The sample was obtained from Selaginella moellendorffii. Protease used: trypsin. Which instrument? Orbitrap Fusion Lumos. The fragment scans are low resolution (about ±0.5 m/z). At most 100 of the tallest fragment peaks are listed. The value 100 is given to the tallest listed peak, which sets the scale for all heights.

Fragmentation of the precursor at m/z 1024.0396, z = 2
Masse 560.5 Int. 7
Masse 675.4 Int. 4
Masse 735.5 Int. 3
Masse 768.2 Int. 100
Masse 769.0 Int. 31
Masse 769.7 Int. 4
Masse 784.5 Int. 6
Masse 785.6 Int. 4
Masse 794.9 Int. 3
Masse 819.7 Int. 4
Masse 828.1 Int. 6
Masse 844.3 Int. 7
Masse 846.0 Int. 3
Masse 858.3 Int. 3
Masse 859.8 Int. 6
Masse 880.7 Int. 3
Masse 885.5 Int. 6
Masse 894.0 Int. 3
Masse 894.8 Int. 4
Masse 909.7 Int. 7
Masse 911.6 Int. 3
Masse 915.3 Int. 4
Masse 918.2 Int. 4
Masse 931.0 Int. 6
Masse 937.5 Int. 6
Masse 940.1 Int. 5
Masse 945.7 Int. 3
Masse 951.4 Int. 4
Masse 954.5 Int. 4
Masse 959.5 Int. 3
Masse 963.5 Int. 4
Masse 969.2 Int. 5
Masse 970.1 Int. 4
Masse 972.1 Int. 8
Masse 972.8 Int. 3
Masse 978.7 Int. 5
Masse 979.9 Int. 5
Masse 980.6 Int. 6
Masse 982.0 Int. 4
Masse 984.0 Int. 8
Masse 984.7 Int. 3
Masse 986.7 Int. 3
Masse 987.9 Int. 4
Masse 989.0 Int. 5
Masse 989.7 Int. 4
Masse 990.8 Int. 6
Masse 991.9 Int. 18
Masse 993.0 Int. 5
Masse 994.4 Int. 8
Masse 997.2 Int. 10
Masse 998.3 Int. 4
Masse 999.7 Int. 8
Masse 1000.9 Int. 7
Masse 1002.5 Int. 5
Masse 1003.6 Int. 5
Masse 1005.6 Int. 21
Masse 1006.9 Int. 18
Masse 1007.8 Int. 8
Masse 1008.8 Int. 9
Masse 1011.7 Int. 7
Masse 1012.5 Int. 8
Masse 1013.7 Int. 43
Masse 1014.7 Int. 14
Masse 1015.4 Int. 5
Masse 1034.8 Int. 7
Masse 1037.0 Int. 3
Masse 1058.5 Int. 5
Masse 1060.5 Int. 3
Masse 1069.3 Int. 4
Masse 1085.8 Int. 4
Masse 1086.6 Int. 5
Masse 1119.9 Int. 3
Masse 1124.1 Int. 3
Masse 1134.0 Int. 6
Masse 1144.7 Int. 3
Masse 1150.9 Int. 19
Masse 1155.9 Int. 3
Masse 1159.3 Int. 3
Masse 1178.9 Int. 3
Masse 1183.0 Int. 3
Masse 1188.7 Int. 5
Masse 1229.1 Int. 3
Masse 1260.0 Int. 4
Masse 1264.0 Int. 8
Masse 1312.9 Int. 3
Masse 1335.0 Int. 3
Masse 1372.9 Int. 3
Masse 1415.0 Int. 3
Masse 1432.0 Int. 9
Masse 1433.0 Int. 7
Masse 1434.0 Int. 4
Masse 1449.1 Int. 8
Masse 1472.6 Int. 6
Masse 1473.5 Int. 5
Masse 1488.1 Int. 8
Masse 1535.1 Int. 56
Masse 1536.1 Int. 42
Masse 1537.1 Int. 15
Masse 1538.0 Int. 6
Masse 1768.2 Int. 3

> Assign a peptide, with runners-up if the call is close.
{"NVNVTANALHPGAIDTNLGR": "very high"}

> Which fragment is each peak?
560.5 [y(5)]; 859.8 [y(8)]; 1013.7 [y(10)]; 1150.9 [y(11)]; 1264.0 [y(12)]; 1335.0 [y(13)]; 1449.1 [y(14)]; 1034.8 [b(10)]; 1188.7 [b(12)]; 1260.0 [b(13)]; 1372.9 [b(14)]; 1488.1 [b(15)]; 1432.0 [y(14)-NH3]; 880.7 [b(9)-NH3]; 1014.7 [y(10)+i]; 1433.0 [y(14)-NH3+i]

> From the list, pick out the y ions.
y5, y8, y10, y11, y12, y13 and y14.

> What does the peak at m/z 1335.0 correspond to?
The peak at m/z 1335.0 is the ion y(13), which here means the last 13 residues (ALHPGAIDTNLGR), charge 1+.

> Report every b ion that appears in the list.
b10, b12, b13, b14 and b15.

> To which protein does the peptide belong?
Uncharacterized protein (SELMODRAFT_167388, D8R2T8), residues 227 to 246; the same sequence is also encoded elsewhere (other genes: 1).